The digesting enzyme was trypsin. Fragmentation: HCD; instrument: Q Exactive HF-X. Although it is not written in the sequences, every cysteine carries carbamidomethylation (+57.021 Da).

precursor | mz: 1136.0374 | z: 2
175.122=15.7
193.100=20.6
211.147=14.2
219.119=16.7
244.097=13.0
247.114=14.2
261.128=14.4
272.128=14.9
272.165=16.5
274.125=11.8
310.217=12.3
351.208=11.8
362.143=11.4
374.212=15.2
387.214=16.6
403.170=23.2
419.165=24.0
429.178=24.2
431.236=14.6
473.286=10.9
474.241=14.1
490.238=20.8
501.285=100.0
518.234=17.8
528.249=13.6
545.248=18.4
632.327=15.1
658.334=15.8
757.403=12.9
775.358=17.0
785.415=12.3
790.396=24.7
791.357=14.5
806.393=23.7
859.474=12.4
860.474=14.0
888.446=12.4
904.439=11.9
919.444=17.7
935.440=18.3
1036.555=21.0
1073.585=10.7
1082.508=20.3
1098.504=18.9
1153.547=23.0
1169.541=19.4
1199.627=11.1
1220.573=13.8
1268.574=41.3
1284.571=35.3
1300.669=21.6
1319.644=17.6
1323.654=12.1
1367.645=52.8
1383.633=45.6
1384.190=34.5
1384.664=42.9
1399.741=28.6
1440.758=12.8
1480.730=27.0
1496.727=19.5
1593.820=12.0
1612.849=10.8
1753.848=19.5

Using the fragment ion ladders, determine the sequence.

From precursor m/z 1136.0374 and charge 2+, the neutral mass comes to 2270.060 Da.

y ions, from the C-terminus, starting at water plus a proton (19.018):
y1 175.122: +156.104 = R
y ion 501.285: +326.163 = an unassigned stretch
y ion 632.327: +131.042 = M
y ion 790.396: +158.069 = perhaps A + S, or G + T (order unknown)
y ion 919.444: +129.048 = E
y ion 1082.508: +163.064 = Y
y ion 1153.547: +71.039 = A
y ion 1268.574: +115.027 = D
y ion 1367.645: +99.071 = V
y ion 1480.730: +113.085 = L/I
y ion 1593.820: +113.090 = L/I
y ion 1753.848: +160.028 = C(+57.02)
Step from the final y ion to the whole peptide (MH+): 517.22 = an unassigned stretch

In the b series, reading runs from the N-terminus and begins at a proton (1.007):
b2 247.114: +246.107 = perhaps M(+15.99) + V (order unknown)
b3 362.143: +115.029 = D
b4 419.165: +57.022 = G
b5 518.234: +99.069 = V
b7 791.357: +273.123 = perhaps C(+57.02) + L/I, or S + W (order unknown)
b8 904.439: +113.082 = L/I

These singly charged ions give only part of the sequence: (246.107 Da)DGVCLLVDAYE(158.069 Da)M(326.163 Da)R. Leu and Ile weigh the same, so both are written L.

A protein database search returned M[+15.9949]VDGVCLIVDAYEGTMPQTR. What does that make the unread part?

246.107 Da is M[+15.9949]V, whose residues add up to 246.104.
158.069 Da is GT, whose residues add up to 158.069.
326.163 Da is PQT, whose residues add up to 326.159.
The whole peptide comes to 2270.038 Da, against 2270.060 measured.

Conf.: good, 90%
Ions assigned:
501.285	y4
1367.645	y12
1268.574	y11
1480.730	y13
790.396	y7
419.165	b4
1153.547	y10
490.238	a5
1082.508	y9
1753.848	y15
518.234	b5
919.444	y8
219.119	a2
387.214	int(CLI)
175.122	y1
632.327	y5
272.128	int(VDG)
791.357	b7
247.114	b2
1593.820	y14
904.439	b8
362.143	b3